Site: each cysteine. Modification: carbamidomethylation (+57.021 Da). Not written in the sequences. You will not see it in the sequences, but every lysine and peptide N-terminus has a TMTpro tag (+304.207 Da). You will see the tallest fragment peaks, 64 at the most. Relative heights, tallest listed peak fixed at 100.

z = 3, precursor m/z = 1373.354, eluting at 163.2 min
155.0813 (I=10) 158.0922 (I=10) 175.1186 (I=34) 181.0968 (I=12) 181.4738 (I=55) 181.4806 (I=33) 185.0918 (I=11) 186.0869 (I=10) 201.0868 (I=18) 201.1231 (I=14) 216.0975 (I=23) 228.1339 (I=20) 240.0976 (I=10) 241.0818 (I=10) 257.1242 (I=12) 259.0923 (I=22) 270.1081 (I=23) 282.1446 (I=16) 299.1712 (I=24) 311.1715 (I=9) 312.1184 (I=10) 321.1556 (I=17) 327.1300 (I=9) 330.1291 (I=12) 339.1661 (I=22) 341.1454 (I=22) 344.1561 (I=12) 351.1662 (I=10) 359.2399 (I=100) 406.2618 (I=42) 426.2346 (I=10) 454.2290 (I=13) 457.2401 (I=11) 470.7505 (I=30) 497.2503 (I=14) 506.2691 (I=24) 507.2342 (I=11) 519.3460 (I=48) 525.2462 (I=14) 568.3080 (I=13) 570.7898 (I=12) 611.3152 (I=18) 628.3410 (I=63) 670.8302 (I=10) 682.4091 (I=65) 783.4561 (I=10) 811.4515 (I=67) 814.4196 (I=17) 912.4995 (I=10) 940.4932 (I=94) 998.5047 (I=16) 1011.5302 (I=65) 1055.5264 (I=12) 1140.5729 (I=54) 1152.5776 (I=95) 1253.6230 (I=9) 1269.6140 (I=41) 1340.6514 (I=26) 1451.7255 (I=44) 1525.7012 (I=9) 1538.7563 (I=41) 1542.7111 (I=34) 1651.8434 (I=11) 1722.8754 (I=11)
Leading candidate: TLYEEAEEASDISQQVANLAISPTTPGPSWPGDALR - 0.99
Elemental formula: C174[13C]7H282N44[15N]2O63
Calculated monoisotopic mass: 4117.0452 Da
Share of listed intensity explained: 82%
Bond coverage: 22 of 35
Protein: Neurochondrin (Ncdn, Q9Z0E0)
Residues: 427-462
Organism: Mus musculus
Precursor neutral mass: 4117.040 Da
Assigned peaks: y1 = 175.1186, y3 = 359.2399, y6 = 628.3410, y7 = 814.4196, y9 = 998.5047, y10 = 1055.5264, y11 = 1152.5776, y12 = 1253.6230, y14 = 1451.7255, y15 = 1538.7563, y16 = 1651.8434, y17 = 1722.8754, b1 = 406.2618, b2 = 519.3460, b3 = 682.4091, b4 = 811.4515, b5 = 940.4932, b6 = 1011.5302, b7 = 1140.5729, b8 = 1269.6140, b9 = 1340.6514, b11 = 1542.7111, y1-NH3 = 158.0922, y4-NH3 = 457.2401, y6-NH3 = 611.3152, a4 = 783.4561, a5 = 912.4995, int. PG = 155.0813, int. SP = 185.0918, int. AN = 186.0869, int. EA = 201.0868, int. IS = 201.1231, int. SQ = 216.0975, int. QV = 228.1339, int. EE-H2O = 241.0818, int. QQ = 257.1242, int. EE = 259.0923, int. PGD = 270.1081, int. QVA = 299.1712, int. EEA-H2O = 312.1184, int. EEA = 330.1291, int. PGPS = 339.1661, int. PGDA = 341.1454, int. SQQ = 344.1561, int. PTTPG = 454.2290, int. PGPSW = 525.2462

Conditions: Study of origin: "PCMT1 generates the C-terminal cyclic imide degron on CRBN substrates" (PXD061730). Species listed for the study: Homo sapiens and Mus musculus. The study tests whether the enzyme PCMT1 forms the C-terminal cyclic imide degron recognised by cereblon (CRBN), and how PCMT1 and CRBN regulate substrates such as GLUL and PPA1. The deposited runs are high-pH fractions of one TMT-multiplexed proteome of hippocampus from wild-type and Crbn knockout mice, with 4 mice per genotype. Urea lysis, reduction and alkylation, methanol-chloroform precipitation, Lys-C/trypsin digestion, TMTpro 16-plex labelling, high-pH reverse-phase fractionation into 20 pooled fractions, LC-MS/MS on an Orbitrap Eclipse. The sample: run type: fraction series; material: hippocampus; tmt channels: wild type and Crbn knockout mice (4 each); fraction: 7. Digested with trypsin. Data were collected with HCD fragmentation on Orbitrap Eclipse.